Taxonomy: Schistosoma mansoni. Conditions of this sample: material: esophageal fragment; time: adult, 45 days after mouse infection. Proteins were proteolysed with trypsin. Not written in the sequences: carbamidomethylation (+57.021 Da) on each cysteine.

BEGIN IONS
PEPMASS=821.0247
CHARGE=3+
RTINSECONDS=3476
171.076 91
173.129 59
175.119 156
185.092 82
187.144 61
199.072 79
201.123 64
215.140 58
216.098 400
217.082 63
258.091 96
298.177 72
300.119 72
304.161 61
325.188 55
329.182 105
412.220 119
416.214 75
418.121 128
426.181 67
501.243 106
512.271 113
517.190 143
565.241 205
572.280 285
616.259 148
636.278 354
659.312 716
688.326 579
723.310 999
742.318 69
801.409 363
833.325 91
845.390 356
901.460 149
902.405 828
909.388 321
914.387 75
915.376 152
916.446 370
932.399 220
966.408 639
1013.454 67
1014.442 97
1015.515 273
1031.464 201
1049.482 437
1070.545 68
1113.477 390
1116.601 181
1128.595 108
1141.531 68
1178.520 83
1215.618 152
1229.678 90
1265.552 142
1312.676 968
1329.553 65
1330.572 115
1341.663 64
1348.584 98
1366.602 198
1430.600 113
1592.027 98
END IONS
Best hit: LTNSPCCVVTSEFGWSANM[Oxidation]ER
Estimated confidence: near certain, 99%
Modified residues: oxidation on M19
Precursor mass error: +0.6 ppm
Intensity explained: 56%
Cleavages seen: 15 of 20
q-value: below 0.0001
Neutral mass: 2460.052 Da
Fragment ions: 175.119 y1; 187.144 a2; 215.140 b2; 304.161 y2; 329.182 b3; 416.214 b4; 418.121 PCC internal; 501.243 y4-CH4SO; 517.190 PCCV internal; 565.241 y4; 572.280 y5-CH4SO; 616.259 PCCVV internal; 636.278 y5; 659.312 y6-CH4SO; 723.310 y6; 833.325 b7; 845.390 y7-CH4SO; 909.388 y7; 914.387 b8-H2O; 915.376 b8-NH3; 932.399 b8; 966.408 y8; 1013.454 b9-H2O; 1014.442 b9-NH3; 1031.464 b9; 1049.482 y9-CH4SO; 1113.477 y9; 1178.520 y10-CH4SO; 1265.552 y11-CH4SO; 1329.553 y11; 1330.572 b12-H2O; 1348.584 b12; 1366.602 y12-CH4SO; 1430.600 y12
Probably co-isolated: SQLPSLVDIPGEETR [z=2] - 216.098 b2; 688.326 y6; 801.409 y7; 1128.595 y10; 1215.618 y11; 1312.676 y12